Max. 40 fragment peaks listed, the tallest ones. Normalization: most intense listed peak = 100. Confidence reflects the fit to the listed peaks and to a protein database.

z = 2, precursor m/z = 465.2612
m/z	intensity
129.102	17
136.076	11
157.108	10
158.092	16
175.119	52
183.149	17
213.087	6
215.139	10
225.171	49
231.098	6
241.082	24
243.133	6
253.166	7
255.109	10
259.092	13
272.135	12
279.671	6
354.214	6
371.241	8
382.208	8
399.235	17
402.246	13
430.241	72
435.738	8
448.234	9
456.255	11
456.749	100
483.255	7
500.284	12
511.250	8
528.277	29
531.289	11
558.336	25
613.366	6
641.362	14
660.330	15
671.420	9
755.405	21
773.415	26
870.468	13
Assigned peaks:
m/z 175.119: y1 +R
m/z 402.246: y3 +LN
m/z 531.289: y4 +E
m/z 660.330: y5 +E
m/z 773.415: y6 +I
m/z 399.235: b3 +RIE
m/z 528.277: b4 +E
m/z 641.362: b5 +L
m/z 755.405: b6 +N
m/z 157.108: y1-H2O
m/z 158.092: y1-NH3
m/z 272.135: y2-NH3
m/z 253.166: b2-NH3
m/z 382.208: b3-NH3
m/z 511.250: b4-NH3
m/z 371.241: a3
m/z 500.284: a4
m/z 613.366: a5
m/z 456.255: p-H2O++
m/z 456.749: p-NH3++
m/z 215.139: internal IE-CO
m/z 231.098: internal EE-CO
m/z 241.082: internal EE-H2O
m/z 243.133: internal IE
m/z 259.092: internal EE
Best hit: RIEELNR
Estimated confidence: 98%
Close rivals: none
Modifications: none
Elemental formula: C38H68N14O13
Theoretical neutral mass: 928.5090 Da
Precursor error: -1.3 ppm
Matched intensity: 63%
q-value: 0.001
Measured neutral mass: 928.508 Da
Residues the ladder does not order: none

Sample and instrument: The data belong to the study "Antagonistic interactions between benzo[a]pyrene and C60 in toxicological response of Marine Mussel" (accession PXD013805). This sample is of Mytilus galloprovincialis origin. Recorded for this sample: material: digestive gland. Digested with trypsin. Mass spectrometer: LTQ Orbitrap Velos.